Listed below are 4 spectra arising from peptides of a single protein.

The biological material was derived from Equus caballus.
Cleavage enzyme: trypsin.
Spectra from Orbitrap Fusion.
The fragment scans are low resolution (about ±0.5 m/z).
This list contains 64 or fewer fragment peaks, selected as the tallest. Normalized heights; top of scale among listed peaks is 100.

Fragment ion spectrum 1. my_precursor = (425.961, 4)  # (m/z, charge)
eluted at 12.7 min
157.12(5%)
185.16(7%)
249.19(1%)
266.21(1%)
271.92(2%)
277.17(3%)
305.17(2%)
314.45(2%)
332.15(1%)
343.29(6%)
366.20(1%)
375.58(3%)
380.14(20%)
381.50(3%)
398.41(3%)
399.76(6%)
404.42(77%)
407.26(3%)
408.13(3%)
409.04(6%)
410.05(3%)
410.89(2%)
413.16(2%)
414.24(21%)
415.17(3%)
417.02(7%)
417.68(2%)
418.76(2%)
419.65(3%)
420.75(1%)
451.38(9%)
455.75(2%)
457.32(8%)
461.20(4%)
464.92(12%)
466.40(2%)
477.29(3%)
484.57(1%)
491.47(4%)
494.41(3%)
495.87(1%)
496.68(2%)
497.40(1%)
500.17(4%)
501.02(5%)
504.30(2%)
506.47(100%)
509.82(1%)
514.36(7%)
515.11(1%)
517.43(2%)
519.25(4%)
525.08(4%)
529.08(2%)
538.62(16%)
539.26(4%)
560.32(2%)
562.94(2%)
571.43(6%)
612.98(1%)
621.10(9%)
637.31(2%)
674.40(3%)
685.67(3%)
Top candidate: SPFEVNVDKAHGDASK, 0.99
Peak assignments: {"157.12": "a2", "185.16": "b2", "407.26": "y8(2+)", "414.24": "y12(3+)", "451.38": "y13-H2O(3+)", "457.32": "y13(3+)", "461.20": "b4", "464.92": "y9(2+)", "477.29": "y5", "506.47": "y14(3+)", "514.36": "y10(2+)", "538.62": "y15(3+)", "571.43": "y11(2+)", "621.10": "y12(2+)", "674.40": "b6"}

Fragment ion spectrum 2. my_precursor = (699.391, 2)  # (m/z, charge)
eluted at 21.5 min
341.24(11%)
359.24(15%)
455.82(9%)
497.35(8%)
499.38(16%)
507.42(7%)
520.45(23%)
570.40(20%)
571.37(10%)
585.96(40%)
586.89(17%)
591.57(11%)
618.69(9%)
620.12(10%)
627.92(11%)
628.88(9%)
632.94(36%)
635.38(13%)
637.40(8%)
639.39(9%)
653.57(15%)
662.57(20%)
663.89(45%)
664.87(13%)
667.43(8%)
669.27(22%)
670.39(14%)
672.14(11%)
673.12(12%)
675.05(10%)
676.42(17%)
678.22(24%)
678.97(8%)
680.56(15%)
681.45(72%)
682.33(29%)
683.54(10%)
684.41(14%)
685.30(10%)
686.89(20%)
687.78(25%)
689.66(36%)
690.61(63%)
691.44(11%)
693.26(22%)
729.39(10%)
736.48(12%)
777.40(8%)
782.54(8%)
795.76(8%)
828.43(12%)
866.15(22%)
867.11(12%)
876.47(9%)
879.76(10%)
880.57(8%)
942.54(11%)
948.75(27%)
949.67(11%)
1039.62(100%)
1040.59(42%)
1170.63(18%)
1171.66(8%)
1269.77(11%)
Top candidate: KVMPC[Carbamidomethyl]LVAPVAGR, 0.99
Peak assignments: {"341.24": "b3-H2O", "359.24": "b3", "499.38": "y5", "520.45": "y10(2+)", "570.40": "y6", "571.37": "y6 M+1", "585.96": "y11(2+)", "635.38": "y12(2+)", "690.61": "precursor-H2O(2+)", "729.39": "b6", "782.54": "y8", "828.43": "b7", "942.54": "y9", "1039.62": "y10", "1040.59": "y10 M+1", "1170.63": "y11", "1171.66": "y11 M+1", "1269.77": "y12"}

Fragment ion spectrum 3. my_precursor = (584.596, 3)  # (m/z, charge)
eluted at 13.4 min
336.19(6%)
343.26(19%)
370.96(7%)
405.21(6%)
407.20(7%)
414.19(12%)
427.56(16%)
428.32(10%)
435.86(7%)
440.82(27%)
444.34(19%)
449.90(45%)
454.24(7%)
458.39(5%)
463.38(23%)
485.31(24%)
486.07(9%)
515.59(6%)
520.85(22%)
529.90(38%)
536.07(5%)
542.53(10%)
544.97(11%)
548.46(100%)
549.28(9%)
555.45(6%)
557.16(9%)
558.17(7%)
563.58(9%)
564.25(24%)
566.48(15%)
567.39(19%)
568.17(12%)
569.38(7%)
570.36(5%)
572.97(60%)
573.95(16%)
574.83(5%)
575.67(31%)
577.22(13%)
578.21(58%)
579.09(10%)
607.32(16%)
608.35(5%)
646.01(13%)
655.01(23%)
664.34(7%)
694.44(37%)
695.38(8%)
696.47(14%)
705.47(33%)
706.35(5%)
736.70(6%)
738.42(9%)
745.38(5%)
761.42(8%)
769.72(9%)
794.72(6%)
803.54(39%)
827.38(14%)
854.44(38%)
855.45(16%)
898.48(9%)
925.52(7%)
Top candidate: SRM[Oxidation]DGTYAC[Carbamidomethyl]SYTPVK, 0.99
Peak assignments: {"343.26": "y3", "405.21": "b7-H2O(2+)", "414.19": "b7(2+)", "440.82": "b8-H2O(2+)", "444.34": "y4", "449.90": "b8(2+)", "463.38": "y8(2+)", "520.85": "b9-H2O(2+)", "529.90": "b9(2+)", "544.97": "y9(2+)", "564.25": "b10-H2O(2+)", "607.32": "y5", "608.35": "y5 M+1", "655.01": "b11(2+)", "664.34": "b6", "694.44": "y6", "695.38": "y6 M+1", "696.47": "b12-H2O(2+)", "705.47": "b12(2+)", "803.54": "b14(2+)", "827.38": "b7", "854.44": "y7", "855.45": "y7 M+1", "898.48": "b8", "925.52": "y8"}

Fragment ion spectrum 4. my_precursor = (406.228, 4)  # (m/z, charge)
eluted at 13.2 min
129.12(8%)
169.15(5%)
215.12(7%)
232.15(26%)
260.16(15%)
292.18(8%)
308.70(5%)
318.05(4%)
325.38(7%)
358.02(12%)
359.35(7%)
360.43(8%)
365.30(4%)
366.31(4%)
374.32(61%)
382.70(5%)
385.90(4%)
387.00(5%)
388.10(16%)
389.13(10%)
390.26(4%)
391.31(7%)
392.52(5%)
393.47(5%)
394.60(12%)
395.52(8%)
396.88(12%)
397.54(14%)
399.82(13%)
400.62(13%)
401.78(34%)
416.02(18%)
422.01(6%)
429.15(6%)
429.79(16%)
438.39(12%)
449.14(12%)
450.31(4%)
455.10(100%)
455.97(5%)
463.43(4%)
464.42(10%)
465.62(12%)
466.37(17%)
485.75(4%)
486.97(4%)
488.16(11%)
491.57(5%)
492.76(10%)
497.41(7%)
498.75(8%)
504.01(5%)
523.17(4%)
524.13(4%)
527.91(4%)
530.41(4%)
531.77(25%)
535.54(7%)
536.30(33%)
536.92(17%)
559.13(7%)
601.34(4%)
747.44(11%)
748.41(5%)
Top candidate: C[Carbamidomethyl]VYKPVQPGPHVIK, 0.99
Peak assignments: {"232.15": "a2", "260.16": "y2 or b2", "358.02": "y10(3+)", "359.35": "y3", "374.32": "y7(2+) or b6(2+)", "401.78": "precursor-H2O(4+)", "438.39": "y8(2+) or b7(2+)", "455.10": "y12(3+) or b12(3+)", "488.16": "y9(2+) or y13(3+)", "492.76": "b13(3+)", "536.30": "y10(2+)", "747.44": "b6 or y7"}

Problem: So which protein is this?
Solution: Filamin B (FLNB, A0A5F5PVA4).